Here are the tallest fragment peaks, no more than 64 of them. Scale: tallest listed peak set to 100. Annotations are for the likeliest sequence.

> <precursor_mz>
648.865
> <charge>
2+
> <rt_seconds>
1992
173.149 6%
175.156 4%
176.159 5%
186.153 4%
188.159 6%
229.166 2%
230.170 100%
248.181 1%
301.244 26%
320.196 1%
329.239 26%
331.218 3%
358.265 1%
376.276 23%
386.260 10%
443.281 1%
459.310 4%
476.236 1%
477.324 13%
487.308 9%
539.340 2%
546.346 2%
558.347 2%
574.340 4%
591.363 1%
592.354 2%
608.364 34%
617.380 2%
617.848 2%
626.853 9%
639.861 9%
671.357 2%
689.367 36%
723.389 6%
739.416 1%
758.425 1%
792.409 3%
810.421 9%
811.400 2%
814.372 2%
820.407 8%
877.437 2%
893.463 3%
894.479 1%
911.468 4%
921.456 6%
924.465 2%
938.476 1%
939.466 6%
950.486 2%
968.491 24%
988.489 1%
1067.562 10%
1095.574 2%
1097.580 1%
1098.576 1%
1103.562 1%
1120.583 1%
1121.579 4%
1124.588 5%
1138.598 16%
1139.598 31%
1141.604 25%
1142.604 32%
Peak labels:
  376.28 y1 +K(tmt)
  477.32 y2 +T
  608.36 y3 +M
  723.39 y4 +D
  810.42 y5 +S
  911.47 y6 +T
  968.49 y7 +G
  329.24 b1 +(tmt)-V
  386.26 b2 +G
  487.31 b3 +T
  574.34 b4 +S
  689.37 b5 +D
  820.41 b6 +M
  921.46 b7 +T
  792.41 y5-H2O
  893.46 y6-H2O
  950.49 y7-H2O
  476.24 y7-NH3(2+)
  671.36 b5-H2O
  301.24 a1
  358.27 a2
  459.31 a3
  546.35 a4
  639.86 precursor-H2O(2+)
  230.17 whole tag
Sequence: (tmt)-VGTSDMTK(tmt) (high, 99%)
PTMs: a TMT 6/10/11-plex tag on the N-terminus and a TMT 6/10/11-plex tag on K8 | Formula: C49[13C]8H99N11[15N]2O18S | Calculated monoisotopic mass: 1295.7161 Da | Matched intensity: 64% | Backbone bonds with an ion: 7 of 7 | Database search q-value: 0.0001 | From protein: Cation-independent mannose-6-phosphate receptor (Igf2r, Q07113) | Organism: Mus musculus | Precursor neutral mass: 1295.715 Da

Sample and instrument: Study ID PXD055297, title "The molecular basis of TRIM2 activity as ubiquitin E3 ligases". The study's record names Homo sapiens and Mus musculus. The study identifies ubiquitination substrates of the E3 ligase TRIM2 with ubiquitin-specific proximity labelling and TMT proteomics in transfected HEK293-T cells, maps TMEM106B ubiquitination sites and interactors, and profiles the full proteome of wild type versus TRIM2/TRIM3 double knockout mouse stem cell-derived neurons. Sample details: method: TMT isobaric labelling, high pH reversed-phase fractionation, nanoLC-MS/MS DDA; fraction: fraction 11. Digestion of the proteins employed trypsin. How were the ions fragmented? By HCD.